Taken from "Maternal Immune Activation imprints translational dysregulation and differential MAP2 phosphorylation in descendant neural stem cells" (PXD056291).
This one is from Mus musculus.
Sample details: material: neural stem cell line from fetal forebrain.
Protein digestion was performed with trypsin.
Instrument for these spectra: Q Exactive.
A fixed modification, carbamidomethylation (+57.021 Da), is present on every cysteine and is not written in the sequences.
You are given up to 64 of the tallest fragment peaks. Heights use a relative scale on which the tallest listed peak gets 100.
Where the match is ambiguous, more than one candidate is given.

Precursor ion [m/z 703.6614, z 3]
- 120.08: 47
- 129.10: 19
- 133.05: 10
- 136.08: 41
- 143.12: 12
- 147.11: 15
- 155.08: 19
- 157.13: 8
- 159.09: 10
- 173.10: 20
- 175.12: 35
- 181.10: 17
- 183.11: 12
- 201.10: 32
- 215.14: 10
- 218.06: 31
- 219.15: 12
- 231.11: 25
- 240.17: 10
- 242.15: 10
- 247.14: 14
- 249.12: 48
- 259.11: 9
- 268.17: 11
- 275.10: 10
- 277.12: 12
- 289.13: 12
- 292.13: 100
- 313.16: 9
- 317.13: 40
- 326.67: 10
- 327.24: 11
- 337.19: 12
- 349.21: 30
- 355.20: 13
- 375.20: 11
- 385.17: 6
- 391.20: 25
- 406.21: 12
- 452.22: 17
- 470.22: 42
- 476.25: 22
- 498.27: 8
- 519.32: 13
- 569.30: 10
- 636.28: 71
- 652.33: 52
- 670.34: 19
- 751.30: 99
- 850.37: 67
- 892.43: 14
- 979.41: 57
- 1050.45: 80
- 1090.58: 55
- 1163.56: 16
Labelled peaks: y1 at 175.12 | y3 at 375.20 | y4 at 476.25 | y5 at 636.28 | y6 at 751.30 | y7 at 850.37 | y8 at 979.41 | y9 at 1050.45 | b2 at 277.12 | b2-18 at 259.11 | a2 at 249.12 | internal PGL at 268.17 | internal PGLS at 355.20 | internal PGLSD at 470.22 | internal PGLSDV at 569.30 | immonium F at 120.08
Peptide: EFPGLSDVTIAEVDCTAER (very high)
Modified residues: only the fixed ones
Elemental formula: C89H141N23O34S
Calculated mass: 2107.9732 Da
Mass error: -5.1 ppm
Bond coverage: 9 of 18
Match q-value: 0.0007
Protein: Thioredoxin domain-containing protein 5 (Txndc5, Q91W90)
Protein positions: 352-370
Protein's organism: Mus musculus
Precursor neutral mass: 2107.962 Da